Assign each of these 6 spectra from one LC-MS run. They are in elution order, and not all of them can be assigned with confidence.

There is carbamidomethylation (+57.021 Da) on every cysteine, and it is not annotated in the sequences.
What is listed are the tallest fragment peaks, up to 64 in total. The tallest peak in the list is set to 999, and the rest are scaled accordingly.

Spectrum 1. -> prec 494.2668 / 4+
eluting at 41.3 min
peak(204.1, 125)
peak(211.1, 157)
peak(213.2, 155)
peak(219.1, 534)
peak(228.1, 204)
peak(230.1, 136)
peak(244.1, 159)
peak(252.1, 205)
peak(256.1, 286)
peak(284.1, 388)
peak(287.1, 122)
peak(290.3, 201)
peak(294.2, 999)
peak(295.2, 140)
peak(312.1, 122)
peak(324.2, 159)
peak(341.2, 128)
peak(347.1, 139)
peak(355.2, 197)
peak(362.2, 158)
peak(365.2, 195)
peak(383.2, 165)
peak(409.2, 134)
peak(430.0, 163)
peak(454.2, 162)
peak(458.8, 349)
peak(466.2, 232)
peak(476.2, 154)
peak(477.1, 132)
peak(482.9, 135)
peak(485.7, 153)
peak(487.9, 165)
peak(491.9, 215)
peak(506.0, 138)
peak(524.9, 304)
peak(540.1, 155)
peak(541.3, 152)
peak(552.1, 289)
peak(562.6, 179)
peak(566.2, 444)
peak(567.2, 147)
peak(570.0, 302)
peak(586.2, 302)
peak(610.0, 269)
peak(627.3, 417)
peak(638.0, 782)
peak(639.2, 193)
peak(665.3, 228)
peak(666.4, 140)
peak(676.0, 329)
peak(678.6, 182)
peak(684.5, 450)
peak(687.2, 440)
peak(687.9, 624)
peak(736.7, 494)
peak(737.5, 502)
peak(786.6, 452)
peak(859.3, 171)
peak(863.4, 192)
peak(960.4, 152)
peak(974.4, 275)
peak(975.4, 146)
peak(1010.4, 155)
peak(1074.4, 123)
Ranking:
#1 FAALVVVGDKN[Deamidated]GHVGFGTGK (95%)
Cleavages seen: 12 of 19
Assignments:
peak(204.1, 125) y(2)
peak(211.1, 157) ?
peak(213.2, 155) ?
peak(219.1, 534) b(2)
peak(228.1, 204) ?
peak(230.1, 136) ?
peak(244.1, 159) ?
peak(252.1, 205) ?
peak(256.1, 286) ?
peak(284.1, 388) ?
peak(287.1, 122) y(3)-H2O
peak(290.3, 201) ?
peak(294.2, 999) ?
peak(295.2, 140) ?
peak(312.1, 122) ?
peak(324.2, 159) ?
peak(341.2, 128) ?
peak(347.1, 139) ?
peak(355.2, 197) ?
peak(362.2, 158) y(4)
peak(365.2, 195) ?
peak(383.2, 165) ?
peak(409.2, 134) ?
peak(430.0, 163) ?
peak(454.2, 162) ?
peak(458.8, 349) y(14)+++
peak(466.2, 232) ?
peak(476.2, 154) ?
peak(477.1, 132) ?
peak(482.9, 135) ?
peak(485.7, 153) ?
peak(487.9, 165) y(10)++
peak(491.9, 215) b(10)-H2O++ or y(15)+++
peak(506.0, 138) ?
peak(524.9, 304) y(16)+++
peak(540.1, 155) ?
peak(541.3, 152) ?
peak(552.1, 289) y(11)++
peak(562.6, 179) ?
peak(566.2, 444) y(6)
peak(567.2, 147) y(6) M+1
peak(570.0, 302) ?
peak(586.2, 302) y(18)+++
peak(610.0, 269) ?
peak(627.3, 417) ?
peak(638.0, 782) y(13)++
peak(639.2, 193) ?
peak(665.3, 228) y(7)
peak(666.4, 140) ?
peak(676.0, 329) ?
peak(678.6, 182) ?
peak(684.5, 450) ?
peak(687.2, 440) y(14)++
peak(687.9, 624) ?
peak(736.7, 494) y(15)++
peak(737.5, 502) ?
peak(786.6, 452) y(16)++
peak(859.3, 171) y(9)
peak(863.4, 192) ?
peak(960.4, 152) ?
peak(974.4, 275) y(10)
peak(975.4, 146) y(10) M+1
peak(1010.4, 155) ?
peak(1074.4, 123) ?

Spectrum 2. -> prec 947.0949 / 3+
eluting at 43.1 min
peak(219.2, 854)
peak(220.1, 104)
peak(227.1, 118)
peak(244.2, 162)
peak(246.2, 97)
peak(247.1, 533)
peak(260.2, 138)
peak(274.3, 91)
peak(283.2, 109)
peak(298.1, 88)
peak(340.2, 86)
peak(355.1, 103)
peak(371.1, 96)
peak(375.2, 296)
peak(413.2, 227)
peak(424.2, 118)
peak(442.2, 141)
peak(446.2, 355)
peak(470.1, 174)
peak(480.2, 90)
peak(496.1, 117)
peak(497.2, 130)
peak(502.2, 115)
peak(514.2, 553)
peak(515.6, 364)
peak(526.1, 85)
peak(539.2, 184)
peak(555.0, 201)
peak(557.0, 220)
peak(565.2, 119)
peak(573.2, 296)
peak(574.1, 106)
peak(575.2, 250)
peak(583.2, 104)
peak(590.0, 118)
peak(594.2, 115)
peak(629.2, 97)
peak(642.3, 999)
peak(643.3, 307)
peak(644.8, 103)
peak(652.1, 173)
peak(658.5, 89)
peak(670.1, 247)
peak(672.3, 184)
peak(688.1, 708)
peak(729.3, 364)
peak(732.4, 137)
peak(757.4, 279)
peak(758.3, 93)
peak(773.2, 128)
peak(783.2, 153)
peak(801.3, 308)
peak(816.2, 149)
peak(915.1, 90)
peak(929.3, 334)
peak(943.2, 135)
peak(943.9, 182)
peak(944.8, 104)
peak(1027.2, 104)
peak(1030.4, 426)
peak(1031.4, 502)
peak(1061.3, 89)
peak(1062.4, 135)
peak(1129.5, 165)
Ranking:
#1 VFYGCDRYPDCEFVSWDKPIER with an M+1 precursor (90%)
Cleavages seen: 7 of 21
Assignments:
peak(219.2, 854) a(2)
peak(220.1, 104) ?
peak(227.1, 118) ?
peak(244.2, 162) ?
peak(246.2, 97) ?
peak(247.1, 533) b(2)
peak(260.2, 138) ?
peak(274.3, 91) ?
peak(283.2, 109) ?
peak(298.1, 88) ?
peak(340.2, 86) ?
peak(355.1, 103) ?
peak(371.1, 96) ?
peak(375.2, 296) ?
peak(413.2, 227) ?
peak(424.2, 118) ?
peak(442.2, 141) ?
peak(446.2, 355) ?
peak(470.1, 174) ?
peak(480.2, 90) ?
peak(496.1, 117) ?
peak(497.2, 130) y(4)-NH3
peak(502.2, 115) ?
peak(514.2, 553) y(4)
peak(515.6, 364) ?
peak(526.1, 85) ?
peak(539.2, 184) ?
peak(555.0, 201) ?
peak(557.0, 220) ?
peak(565.2, 119) ?
peak(573.2, 296) ?
peak(574.1, 106) ?
peak(575.2, 250) ?
peak(583.2, 104) ?
peak(590.0, 118) ?
peak(594.2, 115) ?
peak(629.2, 97) ?
peak(642.3, 999) y(5)
peak(643.3, 307) y(5) M+1
peak(644.8, 103) ?
peak(652.1, 173) ?
peak(658.5, 89) ?
peak(670.1, 247) ?
peak(672.3, 184) ?
peak(688.1, 708) ?
peak(729.3, 364) ?
peak(732.4, 137) ?
peak(757.4, 279) y(6)
peak(758.3, 93) y(6) M+1
peak(773.2, 128) ?
peak(783.2, 153) ?
peak(801.3, 308) ?
peak(816.2, 149) ?
peak(915.1, 90) ?
peak(929.3, 334) ?
peak(943.2, 135) ?
peak(943.9, 182) ?
peak(944.8, 104) ?
peak(1027.2, 104) ?
peak(1030.4, 426) y(8)
peak(1031.4, 502) ?
peak(1061.3, 89) b(8)
peak(1062.4, 135) ?
peak(1129.5, 165) y(9)

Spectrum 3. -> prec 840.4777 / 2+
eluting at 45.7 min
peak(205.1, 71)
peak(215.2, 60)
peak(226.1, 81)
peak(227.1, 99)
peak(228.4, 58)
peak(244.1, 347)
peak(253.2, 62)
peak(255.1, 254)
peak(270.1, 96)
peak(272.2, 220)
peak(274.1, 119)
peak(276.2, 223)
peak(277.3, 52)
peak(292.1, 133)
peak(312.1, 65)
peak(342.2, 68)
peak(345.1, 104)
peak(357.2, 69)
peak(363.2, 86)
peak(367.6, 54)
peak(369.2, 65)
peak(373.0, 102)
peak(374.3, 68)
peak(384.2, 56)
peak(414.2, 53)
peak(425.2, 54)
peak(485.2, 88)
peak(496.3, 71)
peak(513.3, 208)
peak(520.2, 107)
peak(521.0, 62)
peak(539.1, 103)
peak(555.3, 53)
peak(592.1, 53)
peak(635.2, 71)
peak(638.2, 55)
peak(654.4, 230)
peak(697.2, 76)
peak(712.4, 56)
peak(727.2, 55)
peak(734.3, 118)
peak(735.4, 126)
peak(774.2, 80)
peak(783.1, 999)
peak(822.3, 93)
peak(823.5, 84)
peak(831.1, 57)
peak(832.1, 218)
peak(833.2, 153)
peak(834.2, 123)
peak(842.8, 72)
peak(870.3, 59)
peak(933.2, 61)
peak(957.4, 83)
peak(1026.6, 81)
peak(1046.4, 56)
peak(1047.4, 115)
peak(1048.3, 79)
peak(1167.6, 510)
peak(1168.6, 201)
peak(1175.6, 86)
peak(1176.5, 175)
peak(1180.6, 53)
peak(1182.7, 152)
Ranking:
#1 DQIRPLSSEVGLLPR (99%)
Cleavages seen: 9 of 14
Assignments:
peak(205.1, 71) ?
peak(215.2, 60) ?
peak(226.1, 81) b(2)-H2O
peak(227.1, 99) b(2)-NH3
peak(228.4, 58) ?
peak(244.1, 347) b(2)
peak(253.2, 62) ?
peak(255.1, 254) y(2)-NH3
peak(270.1, 96) ?
peak(272.2, 220) y(2)
peak(274.1, 119) ?
peak(276.2, 223) ?
peak(277.3, 52) ?
peak(292.1, 133) ?
peak(312.1, 65) ?
peak(342.2, 68) ?
peak(345.1, 104) ?
peak(357.2, 69) b(3)
peak(363.2, 86) ?
peak(367.6, 54) ?
peak(369.2, 65) ?
peak(373.0, 102) ?
peak(374.3, 68) ?
peak(384.2, 56) ?
peak(414.2, 53) ?
peak(425.2, 54) ?
peak(485.2, 88) a(4)
peak(496.3, 71) b(4)-NH3
peak(513.3, 208) b(4)
peak(520.2, 107) ?
peak(521.0, 62) ?
peak(539.1, 103) ?
peak(555.3, 53) y(5)
peak(592.1, 53) ?
peak(635.2, 71) ?
peak(638.2, 55) ?
peak(654.4, 230) y(6)
peak(697.2, 76) ?
peak(712.4, 56) ?
peak(727.2, 55) ?
peak(734.3, 118) ?
peak(735.4, 126) ?
peak(774.2, 80) ?
peak(783.1, 999) y(14)++
peak(822.3, 93) ?
peak(823.5, 84) ?
peak(831.1, 57) ?
peak(832.1, 218) ?
peak(833.2, 153) ?
peak(834.2, 123) ?
peak(842.8, 72) ?
peak(870.3, 59) ?
peak(933.2, 61) ?
peak(957.4, 83) y(9)
peak(1026.6, 81) b(9)
peak(1046.4, 56) ?
peak(1047.4, 115) ?
peak(1048.3, 79) ?
peak(1167.6, 510) y(11)
peak(1168.6, 201) y(11) M+1
peak(1175.6, 86) ?
peak(1176.5, 175) ?
peak(1180.6, 53) ?
peak(1182.7, 152) b(11)

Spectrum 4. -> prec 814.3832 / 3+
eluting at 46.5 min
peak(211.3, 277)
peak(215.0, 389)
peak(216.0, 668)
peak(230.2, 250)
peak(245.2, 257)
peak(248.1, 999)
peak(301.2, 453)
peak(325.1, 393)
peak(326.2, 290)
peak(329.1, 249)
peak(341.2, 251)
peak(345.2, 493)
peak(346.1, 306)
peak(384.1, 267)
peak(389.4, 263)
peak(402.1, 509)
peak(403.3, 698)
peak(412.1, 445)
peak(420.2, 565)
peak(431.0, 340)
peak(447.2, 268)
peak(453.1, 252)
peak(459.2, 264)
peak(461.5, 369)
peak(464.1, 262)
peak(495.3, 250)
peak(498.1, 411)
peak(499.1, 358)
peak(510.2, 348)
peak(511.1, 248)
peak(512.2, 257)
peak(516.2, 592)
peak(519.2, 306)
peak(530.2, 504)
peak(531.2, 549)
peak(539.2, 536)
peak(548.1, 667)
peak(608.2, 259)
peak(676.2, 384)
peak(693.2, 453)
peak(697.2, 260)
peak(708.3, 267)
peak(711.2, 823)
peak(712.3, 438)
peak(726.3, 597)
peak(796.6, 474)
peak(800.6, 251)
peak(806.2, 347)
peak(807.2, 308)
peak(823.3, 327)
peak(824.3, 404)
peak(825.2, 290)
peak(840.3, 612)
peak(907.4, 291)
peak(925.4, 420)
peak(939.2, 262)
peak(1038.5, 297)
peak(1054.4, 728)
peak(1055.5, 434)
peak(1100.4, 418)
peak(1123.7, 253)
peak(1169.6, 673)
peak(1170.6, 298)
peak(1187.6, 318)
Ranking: no reliable match

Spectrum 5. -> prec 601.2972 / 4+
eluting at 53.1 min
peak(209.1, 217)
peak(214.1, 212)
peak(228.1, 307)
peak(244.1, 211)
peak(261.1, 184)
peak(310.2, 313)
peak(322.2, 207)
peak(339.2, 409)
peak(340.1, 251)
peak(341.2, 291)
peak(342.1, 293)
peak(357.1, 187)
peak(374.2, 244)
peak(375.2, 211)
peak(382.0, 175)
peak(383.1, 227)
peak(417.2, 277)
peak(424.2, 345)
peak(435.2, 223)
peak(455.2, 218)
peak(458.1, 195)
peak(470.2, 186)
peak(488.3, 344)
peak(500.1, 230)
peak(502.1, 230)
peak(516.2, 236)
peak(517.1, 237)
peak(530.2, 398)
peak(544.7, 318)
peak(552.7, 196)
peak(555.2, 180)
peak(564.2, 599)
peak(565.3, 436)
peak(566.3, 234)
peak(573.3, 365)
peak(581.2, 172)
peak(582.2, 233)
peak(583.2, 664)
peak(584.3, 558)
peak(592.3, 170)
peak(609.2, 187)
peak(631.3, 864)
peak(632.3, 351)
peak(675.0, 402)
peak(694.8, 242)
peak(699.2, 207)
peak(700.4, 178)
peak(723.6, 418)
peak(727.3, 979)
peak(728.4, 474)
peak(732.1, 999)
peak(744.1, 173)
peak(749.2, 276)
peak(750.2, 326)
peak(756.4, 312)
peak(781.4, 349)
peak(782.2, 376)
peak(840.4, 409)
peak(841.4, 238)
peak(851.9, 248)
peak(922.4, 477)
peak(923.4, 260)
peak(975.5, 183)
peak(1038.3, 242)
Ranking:
#1 HAILEYLVN[Deamidated]SMAHPTADDIYK (90%)
#2 HAILEYLVNSMAHPTADDIYK with an M+1 precursor (5%)
Deamidation and a 13C precursor both add about 1 Da.
Cleavages seen: 12 of 20
Assignments, assuming the first:
peak(209.1, 217) b(2)
peak(214.1, 212) ?
peak(228.1, 307) ?
peak(244.1, 211) ?
peak(261.1, 184) ?
peak(310.2, 313) y(2)
peak(322.2, 207) b(3)
peak(339.2, 409) ?
peak(340.1, 251) ?
peak(341.2, 291) ?
peak(342.1, 293) ?
peak(357.1, 187) ?
peak(374.2, 244) ?
peak(375.2, 211) ?
peak(382.0, 175) ?
peak(383.1, 227) ?
peak(417.2, 277) b(4)-H2O
peak(424.2, 345) ?
peak(435.2, 223) b(4)
peak(455.2, 218) ?
peak(458.1, 195) ?
peak(470.2, 186) b(8)++
peak(488.3, 344) ?
peak(500.1, 230) ?
peak(502.1, 230) ?
peak(516.2, 236) ?
peak(517.1, 237) ?
peak(530.2, 398) y(9)++
peak(544.7, 318) ?
peak(552.7, 196) ?
peak(555.2, 180) ?
peak(564.2, 599) b(5)
peak(565.3, 436) ?
peak(566.3, 234) ?
peak(573.3, 365) ?
peak(581.2, 172) ?
peak(582.2, 233) ?
peak(583.2, 664) ?
peak(584.3, 558) ?
peak(592.3, 170) ?
peak(609.2, 187) ?
peak(631.3, 864) y(11)++
peak(632.3, 351) ?
peak(675.0, 402) y(12)++
peak(694.8, 242) ?
peak(699.2, 207) ?
peak(700.4, 178) ?
peak(723.6, 418) ?
peak(727.3, 979) b(6)
peak(728.4, 474) b(6) M+1
peak(732.1, 999) ?
peak(744.1, 173) ?
peak(749.2, 276) ?
peak(750.2, 326) ?
peak(756.4, 312) ?
peak(781.4, 349) ?
peak(782.2, 376) y(14)++
peak(840.4, 409) b(7)
peak(841.4, 238) b(7) M+1
peak(851.9, 248) ?
peak(922.4, 477) y(8)
peak(923.4, 260) y(8) M+1
peak(975.5, 183) y(17)-H2O++
peak(1038.3, 242) ?

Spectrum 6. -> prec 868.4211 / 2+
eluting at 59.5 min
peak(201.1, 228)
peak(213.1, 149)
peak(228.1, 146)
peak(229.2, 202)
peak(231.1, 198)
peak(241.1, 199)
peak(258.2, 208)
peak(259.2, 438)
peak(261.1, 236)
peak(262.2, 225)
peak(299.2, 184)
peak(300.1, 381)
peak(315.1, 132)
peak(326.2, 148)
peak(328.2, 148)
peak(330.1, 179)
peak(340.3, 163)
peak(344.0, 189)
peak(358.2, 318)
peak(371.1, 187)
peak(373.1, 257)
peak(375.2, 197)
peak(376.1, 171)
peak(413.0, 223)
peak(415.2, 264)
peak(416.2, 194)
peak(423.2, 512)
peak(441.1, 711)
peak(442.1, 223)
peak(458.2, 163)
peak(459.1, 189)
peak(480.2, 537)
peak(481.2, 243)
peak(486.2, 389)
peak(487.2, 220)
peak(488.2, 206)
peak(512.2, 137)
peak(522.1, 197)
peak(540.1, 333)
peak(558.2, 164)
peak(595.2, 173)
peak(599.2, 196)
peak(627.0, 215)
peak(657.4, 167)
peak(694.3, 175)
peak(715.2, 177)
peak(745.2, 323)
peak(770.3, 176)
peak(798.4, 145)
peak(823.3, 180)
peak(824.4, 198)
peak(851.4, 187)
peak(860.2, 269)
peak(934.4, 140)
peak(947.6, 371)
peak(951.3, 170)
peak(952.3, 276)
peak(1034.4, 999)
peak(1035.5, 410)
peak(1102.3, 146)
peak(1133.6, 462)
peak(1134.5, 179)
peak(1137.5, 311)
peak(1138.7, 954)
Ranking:
#1 ADIDALWQEVN[Deamidated]GTFR (95%)
Cleavages seen: 9 of 14
Assignments:
peak(201.1, 228) ?
peak(213.1, 149) ?
peak(228.1, 146) ?
peak(229.2, 202) ?
peak(231.1, 198) ?
peak(241.1, 199) ?
peak(258.2, 208) ?
peak(259.2, 438) ?
peak(261.1, 236) ?
peak(262.2, 225) ?
peak(299.2, 184) ?
peak(300.1, 381) b(3)
peak(315.1, 132) ?
peak(326.2, 148) ?
peak(328.2, 148) ?
peak(330.1, 179) ?
peak(340.3, 163) ?
peak(344.0, 189) ?
peak(358.2, 318) ?
peak(371.1, 187) ?
peak(373.1, 257) ?
peak(375.2, 197) ?
peak(376.1, 171) ?
peak(413.0, 223) ?
peak(415.2, 264) b(4)
peak(416.2, 194) ?
peak(423.2, 512) y(3)
peak(441.1, 711) ?
peak(442.1, 223) ?
peak(458.2, 163) a(5)
peak(459.1, 189) ?
peak(480.2, 537) y(4)
peak(481.2, 243) ?
peak(486.2, 389) b(5)
peak(487.2, 220) ?
peak(488.2, 206) ?
peak(512.2, 137) ?
peak(522.1, 197) ?
peak(540.1, 333) ?
peak(558.2, 164) ?
peak(595.2, 173) y(5)
peak(599.2, 196) b(6)
peak(627.0, 215) ?
peak(657.4, 167) ?
peak(694.3, 175) y(6)
peak(715.2, 177) ?
peak(745.2, 323) ?
peak(770.3, 176) ?
peak(798.4, 145) ?
peak(823.3, 180) y(7)
peak(824.4, 198) ?
peak(851.4, 187) ?
peak(860.2, 269) ?
peak(934.4, 140) y(8)-NH3
peak(947.6, 371) ?
peak(951.3, 170) ?
peak(952.3, 276) ?
peak(1034.4, 999) ?
peak(1035.5, 410) ?
peak(1102.3, 146) ?
peak(1133.6, 462) ?
peak(1134.5, 179) ?
peak(1137.5, 311) y(9)
peak(1138.7, 954) ?

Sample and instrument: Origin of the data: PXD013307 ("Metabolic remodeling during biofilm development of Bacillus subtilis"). The sample material stems from Bacillus subtilis subsp. subtilis NCIB 3610 = ATCC 6051 = DSM 10. Sample details: strain: NCIB 3610; material: pellicle biofilm cells; time: 32 h. The protein sample was treated with trypsin for digestion. Fragmentation: HCD. Fragments were measured at unit resolution, so match them within 0.5 m/z.